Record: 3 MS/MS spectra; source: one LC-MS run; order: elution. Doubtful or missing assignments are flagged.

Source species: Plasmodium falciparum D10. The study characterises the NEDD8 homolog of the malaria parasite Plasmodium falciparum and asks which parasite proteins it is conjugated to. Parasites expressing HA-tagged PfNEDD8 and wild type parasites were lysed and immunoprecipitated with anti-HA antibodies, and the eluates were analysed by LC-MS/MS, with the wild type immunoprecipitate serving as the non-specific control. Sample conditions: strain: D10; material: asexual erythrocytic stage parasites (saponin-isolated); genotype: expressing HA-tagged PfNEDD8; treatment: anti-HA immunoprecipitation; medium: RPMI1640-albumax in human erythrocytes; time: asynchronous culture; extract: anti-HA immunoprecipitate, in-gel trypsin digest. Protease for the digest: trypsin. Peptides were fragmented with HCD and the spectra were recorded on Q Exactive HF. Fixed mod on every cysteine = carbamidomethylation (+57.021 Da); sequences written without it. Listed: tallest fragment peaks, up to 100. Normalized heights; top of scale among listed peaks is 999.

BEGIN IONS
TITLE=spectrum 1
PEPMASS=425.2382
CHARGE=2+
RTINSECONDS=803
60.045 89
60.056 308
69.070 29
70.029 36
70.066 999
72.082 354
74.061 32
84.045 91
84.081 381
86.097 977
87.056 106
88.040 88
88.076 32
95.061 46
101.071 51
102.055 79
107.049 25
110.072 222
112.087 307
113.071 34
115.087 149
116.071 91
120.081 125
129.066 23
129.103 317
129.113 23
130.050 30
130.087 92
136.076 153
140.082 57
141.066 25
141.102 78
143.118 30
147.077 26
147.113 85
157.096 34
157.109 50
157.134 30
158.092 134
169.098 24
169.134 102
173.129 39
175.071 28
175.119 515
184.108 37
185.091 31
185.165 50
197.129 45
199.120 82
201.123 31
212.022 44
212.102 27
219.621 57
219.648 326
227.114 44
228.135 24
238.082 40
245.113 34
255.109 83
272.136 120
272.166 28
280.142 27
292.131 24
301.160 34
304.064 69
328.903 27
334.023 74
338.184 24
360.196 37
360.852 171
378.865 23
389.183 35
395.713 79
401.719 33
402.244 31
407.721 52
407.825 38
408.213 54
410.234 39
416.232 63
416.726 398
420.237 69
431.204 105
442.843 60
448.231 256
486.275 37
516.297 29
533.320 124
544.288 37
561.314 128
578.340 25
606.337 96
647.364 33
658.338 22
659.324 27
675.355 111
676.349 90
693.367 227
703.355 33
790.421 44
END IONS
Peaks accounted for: 60.045 (imm. S), 86.097 (imm. L/I), 87.056 (imm. N), 112.087 (imm. R-NH3), 120.081 (imm. F), 129.113 (a1), 157.109 (y1-H2O), 158.092 (y1-NH3), 175.119 (y1), 227.114 (b2-NH3), 272.136 (y2-NH3), 292.131 (int(SGF)), 301.160 (b3), 338.184 (b6^2), 402.244 (y3), 416.232 (p-H2O^2), 416.726 (p-NH3^2), 420.237 (a4), 431.204 (b4-NH3), 448.231 (b4), 533.320 (a5), 544.288 (b5-NH3), 561.314 (b5), 606.337 (y5), 647.364 (a6), 658.338 (b6-NH3), 675.355 (b6), 676.349 (y6-NH3), 693.367 (y6)
Top hit: RSGFINR
Probability correct: 99%
Alternative assignments: n/a
Observed mass: 848.462 Da

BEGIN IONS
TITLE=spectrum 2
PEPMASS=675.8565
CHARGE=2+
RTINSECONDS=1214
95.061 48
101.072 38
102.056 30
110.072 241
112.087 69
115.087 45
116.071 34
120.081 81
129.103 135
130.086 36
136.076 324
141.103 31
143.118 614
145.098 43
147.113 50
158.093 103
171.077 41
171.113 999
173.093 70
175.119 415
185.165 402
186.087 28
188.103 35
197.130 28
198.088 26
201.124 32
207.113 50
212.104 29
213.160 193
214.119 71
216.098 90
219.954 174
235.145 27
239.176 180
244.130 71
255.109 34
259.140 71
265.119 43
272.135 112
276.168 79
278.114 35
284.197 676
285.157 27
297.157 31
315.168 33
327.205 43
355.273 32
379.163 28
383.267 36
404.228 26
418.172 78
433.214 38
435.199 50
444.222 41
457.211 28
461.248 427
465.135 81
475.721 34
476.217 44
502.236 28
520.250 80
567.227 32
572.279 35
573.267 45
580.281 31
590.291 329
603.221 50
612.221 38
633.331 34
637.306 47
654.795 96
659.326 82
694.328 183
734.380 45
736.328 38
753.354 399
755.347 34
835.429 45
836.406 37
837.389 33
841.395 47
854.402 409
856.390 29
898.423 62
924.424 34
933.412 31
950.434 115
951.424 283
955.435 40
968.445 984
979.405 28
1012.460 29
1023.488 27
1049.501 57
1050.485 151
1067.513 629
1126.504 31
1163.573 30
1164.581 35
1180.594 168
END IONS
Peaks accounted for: 101.072 (imm. Q), 102.056 (imm. E), 112.087 (imm. R-NH3), 136.076 (imm. Y), 143.118 (a2), 158.093 (y1-NH3), 171.113 (b2), 175.119 (y1), 185.165 (int(VI-CO)), 186.087 (int(GQ)), 188.103 (int(NT-CO)), 198.088 (int(NT-H2O)), 213.160 (int(VI)), 214.119 (int(VN)), 216.098 (int(NT)), 259.140 (y2-NH3), 265.119 (int(TY)), 276.168 (y2), 284.197 (b3), 297.157 (int(VNT-H2O)), 315.168 (int(VNT)), 327.205 (int(IVN)), 355.273 (a4), 379.163 (int(NTY)), 383.267 (b4), 404.228 (y3), 444.222 (y4-NH3), 461.248 (y4), 475.721 (y8-H2O^2), 476.217 (y8-NH3^2), 572.279 (y5-H2O), 573.267 (y5-NH3), 590.291 (y5), 736.328 (y6-NH3), 753.354 (y6), 854.402 (y7), 950.434 (y8-H2O), 951.424 (y8-NH3), 968.445 (y8), 1049.501 (y9-H2O), 1050.485 (y9-NH3), 1067.513 (y9), 1163.573 (y10-NH3), 1164.581 (y10-NH3 M+1), 1180.594 (y10)
Top hit: AVIVNTYEGQTR
Probability correct: 99%
Alternative assignments: n/a
Observed mass: 1349.698 Da

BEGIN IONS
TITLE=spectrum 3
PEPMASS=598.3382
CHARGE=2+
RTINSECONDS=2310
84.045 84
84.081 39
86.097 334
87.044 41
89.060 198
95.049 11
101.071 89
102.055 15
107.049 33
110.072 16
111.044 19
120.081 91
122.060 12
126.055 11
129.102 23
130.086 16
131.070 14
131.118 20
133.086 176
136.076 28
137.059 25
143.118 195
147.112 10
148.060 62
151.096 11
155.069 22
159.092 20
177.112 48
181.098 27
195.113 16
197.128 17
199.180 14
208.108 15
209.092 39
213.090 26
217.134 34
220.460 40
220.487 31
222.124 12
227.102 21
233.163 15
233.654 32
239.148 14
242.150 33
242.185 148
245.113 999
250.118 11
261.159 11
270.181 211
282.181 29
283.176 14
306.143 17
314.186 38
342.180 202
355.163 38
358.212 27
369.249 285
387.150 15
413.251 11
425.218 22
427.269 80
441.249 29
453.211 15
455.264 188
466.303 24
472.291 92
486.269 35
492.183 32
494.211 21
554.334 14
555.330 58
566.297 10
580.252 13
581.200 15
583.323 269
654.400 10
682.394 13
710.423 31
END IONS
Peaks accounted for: no assignments
Top hit: no confident match
Observed mass: 1194.662 Da